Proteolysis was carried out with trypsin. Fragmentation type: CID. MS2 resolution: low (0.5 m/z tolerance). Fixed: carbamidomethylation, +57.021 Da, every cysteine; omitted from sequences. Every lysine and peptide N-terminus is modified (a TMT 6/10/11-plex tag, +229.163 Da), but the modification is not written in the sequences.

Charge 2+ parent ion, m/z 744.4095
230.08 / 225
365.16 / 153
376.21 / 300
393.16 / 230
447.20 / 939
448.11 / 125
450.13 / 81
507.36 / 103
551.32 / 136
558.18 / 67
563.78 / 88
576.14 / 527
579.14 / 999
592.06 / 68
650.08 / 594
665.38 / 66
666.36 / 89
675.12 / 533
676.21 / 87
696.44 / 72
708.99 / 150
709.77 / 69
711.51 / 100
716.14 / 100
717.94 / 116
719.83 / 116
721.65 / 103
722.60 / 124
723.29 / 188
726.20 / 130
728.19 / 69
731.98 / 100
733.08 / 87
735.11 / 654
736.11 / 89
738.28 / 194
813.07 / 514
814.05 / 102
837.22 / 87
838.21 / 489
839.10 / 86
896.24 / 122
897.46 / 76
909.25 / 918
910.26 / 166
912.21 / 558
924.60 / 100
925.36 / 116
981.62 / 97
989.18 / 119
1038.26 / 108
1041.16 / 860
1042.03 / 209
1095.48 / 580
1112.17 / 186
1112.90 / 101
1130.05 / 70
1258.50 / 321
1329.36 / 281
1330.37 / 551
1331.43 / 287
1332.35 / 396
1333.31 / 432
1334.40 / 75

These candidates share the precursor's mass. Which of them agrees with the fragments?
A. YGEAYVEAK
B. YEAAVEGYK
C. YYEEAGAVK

Answer: A

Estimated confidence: 99%
Ion assignments:
365.16,a1
376.21,y1
393.16,b1
447.20,y2
448.11,y2 isotope
450.13,b2
558.18,y3-H2O
576.14,y3
579.14,b3
650.08,b4
675.12,y4
676.21,y4 isotope
735.11,p-H2O++
813.07,b5
814.05,b5 isotope
838.21,y5
839.10,y5 isotope
909.25,y6
910.26,y6 isotope
912.21,b6
1038.26,y7
1041.16,b7
1042.03,b7 isotope
1095.48,y8
1112.17,b8